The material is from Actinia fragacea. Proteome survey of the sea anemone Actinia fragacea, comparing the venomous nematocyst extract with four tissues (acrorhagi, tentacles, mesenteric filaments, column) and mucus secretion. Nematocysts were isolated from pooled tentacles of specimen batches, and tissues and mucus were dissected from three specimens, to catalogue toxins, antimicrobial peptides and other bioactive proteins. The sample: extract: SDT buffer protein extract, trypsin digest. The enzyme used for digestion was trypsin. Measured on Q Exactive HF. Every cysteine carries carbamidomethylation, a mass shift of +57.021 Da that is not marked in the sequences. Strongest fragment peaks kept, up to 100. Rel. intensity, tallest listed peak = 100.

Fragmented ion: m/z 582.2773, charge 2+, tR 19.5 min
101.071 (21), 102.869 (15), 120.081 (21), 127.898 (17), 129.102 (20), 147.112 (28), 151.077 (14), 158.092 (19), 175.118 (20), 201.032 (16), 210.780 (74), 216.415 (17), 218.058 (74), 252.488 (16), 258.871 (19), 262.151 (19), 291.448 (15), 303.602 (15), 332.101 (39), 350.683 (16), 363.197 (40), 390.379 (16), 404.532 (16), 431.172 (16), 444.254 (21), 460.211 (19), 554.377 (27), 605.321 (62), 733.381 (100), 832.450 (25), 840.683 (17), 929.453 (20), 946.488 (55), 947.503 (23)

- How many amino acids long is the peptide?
  10 amino acid residues.

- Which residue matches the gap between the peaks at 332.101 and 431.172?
  The two peaks differ by 99.071; this matches valine (V), residue mass 99.068.

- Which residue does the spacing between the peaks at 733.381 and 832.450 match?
  gap=99.069; residue=valine (V); residue mass=99.068

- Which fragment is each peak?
  y6: 733.38
b2: 218.06
y5: 605.32
y8: 946.49
y3: 363.20
b3: 332.10
y7: 832.45
Imm-Q: 101.07
y1: 175.12
y2: 262.15
y1-NH3: 158.09
b4: 431.17

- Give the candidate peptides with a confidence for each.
  GCNVQEITSR, probability 99%

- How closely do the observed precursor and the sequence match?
  Theoretical m/z 582.2773; mass error 0.0 ppm.

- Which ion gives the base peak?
  The peak at m/z 733.381 is the ion y6, which here means the last 6 residues (QEITSR), charge 1+.

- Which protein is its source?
  Vigilin-like (LOC116290901, A0A6P8HFY0, Actinia tenebrosa), residues 906 to 915.

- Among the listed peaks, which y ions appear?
  y1, y2, y3, y5, y6, y7 and y8.